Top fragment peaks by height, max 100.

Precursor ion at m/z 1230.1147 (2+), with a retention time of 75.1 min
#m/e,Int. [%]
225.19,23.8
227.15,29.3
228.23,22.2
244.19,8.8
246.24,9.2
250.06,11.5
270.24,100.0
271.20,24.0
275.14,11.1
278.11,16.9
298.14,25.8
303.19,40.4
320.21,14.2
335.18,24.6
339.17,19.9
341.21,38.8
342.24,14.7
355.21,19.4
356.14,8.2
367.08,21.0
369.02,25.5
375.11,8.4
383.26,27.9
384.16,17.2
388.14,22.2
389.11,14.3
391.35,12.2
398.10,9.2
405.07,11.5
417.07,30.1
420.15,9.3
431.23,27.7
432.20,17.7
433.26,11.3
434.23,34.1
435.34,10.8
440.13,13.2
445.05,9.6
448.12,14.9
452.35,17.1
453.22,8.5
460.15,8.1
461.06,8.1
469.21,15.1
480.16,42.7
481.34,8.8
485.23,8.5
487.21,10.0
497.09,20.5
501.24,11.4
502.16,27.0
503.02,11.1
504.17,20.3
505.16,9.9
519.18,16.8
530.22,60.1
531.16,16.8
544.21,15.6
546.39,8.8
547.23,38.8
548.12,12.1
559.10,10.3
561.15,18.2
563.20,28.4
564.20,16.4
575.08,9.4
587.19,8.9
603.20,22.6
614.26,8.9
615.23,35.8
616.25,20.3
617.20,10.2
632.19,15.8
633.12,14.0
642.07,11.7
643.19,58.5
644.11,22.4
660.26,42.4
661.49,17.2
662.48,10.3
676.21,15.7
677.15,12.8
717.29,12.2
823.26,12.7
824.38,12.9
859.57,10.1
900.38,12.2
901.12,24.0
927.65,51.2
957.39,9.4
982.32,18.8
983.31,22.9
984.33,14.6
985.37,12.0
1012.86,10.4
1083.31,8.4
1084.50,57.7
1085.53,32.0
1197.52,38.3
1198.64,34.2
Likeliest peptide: GVLLNYPEAAAYITC(cam)FIMEGAR, 0.99
Modifications: carbamidomethylation on C15
Chemical formula: C111H171N27O32S2
Theoretical neutral mass: 2458.2025 Da
Mass error: +5.0 ppm
Intensity explained: 28%
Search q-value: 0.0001
Protein match: Urease subunit gamma (ureA, P75030)
Location: 27-48
Species: Bacillus subtilis
Neutral mass: 2458.215 Da
Stretches of unproven order: G1-L3, N5-Y6, P7-A9, A10-Y12, M18-E19, A21-R22
Interpreted peaks: 246.24 -> y2 | 270.24 -> b3 | 303.19 -> y3 | 355.21 -> a4 | 383.26 -> b4 | 469.21 -> a5 | 480.16 -> b5-NH3 | 481.34 -> b5-NH3 M+1 | 563.20 -> y5 | 660.26 -> b6 | 676.21 -> y6 | 823.26 -> y7 | 957.39 -> b9 | 983.31 -> y8 | 984.33 -> y8 M+1 | 1084.50 -> y9 | 1085.53 -> y9 M+1 | 1197.52 -> y10 | 1198.64 -> y10 M+1

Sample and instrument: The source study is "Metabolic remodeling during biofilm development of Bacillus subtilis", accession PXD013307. Organism of origin: Bacillus subtilis subsp. subtilis NCIB 3610 = ATCC 6051 = DSM 10. Conditions of this sample: strain: NCIB 3610; material: pellicle biofilm cells; time: 28 h. The protease here was trypsin. Fragmentation was done with HCD. Fragment tolerance: 0.5 m/z.